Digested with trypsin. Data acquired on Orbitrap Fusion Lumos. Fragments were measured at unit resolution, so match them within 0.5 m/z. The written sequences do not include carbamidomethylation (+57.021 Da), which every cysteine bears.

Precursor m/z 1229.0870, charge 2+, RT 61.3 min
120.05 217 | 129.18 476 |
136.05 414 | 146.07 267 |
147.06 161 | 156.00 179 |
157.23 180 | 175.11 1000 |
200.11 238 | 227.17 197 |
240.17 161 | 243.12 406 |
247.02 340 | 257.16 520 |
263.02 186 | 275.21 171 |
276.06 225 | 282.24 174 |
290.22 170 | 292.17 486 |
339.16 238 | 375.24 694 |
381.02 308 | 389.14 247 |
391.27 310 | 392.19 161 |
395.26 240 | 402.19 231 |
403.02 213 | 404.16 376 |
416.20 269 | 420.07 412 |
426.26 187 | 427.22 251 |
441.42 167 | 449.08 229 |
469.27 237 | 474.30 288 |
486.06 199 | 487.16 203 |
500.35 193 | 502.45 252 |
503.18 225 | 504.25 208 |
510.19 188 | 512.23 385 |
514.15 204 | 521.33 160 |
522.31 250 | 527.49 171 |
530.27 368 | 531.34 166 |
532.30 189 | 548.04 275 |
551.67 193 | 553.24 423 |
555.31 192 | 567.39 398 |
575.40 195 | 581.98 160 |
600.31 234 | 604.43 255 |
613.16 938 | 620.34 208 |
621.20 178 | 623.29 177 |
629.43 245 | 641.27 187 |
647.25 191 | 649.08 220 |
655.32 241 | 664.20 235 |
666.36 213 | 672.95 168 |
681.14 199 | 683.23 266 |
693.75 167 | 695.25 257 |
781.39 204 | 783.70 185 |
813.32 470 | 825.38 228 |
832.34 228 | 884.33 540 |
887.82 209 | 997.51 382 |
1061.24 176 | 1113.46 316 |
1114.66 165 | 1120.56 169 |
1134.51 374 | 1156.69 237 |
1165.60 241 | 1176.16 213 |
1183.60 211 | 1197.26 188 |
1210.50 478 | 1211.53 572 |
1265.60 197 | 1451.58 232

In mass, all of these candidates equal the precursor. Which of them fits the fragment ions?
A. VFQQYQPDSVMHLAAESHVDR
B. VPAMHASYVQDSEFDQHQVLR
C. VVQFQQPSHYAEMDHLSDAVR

Answer A: VFQQYQPDSVMHLAAESHVDR.

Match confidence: near certain
Fragment matches: imm F (120.05); imm Y (136.05); y1 (175.11); b2 (247.02); y2 (290.22); b3 (375.24); y3 (389.14); b4-17 (486.06); b4 (503.18); y5 (613.16); b5 (666.36); y7 (813.32); y15(2+) (832.34); y8 (884.33); y9 (997.51); y10 (1134.51); y11 (1265.60); y13 (1451.58)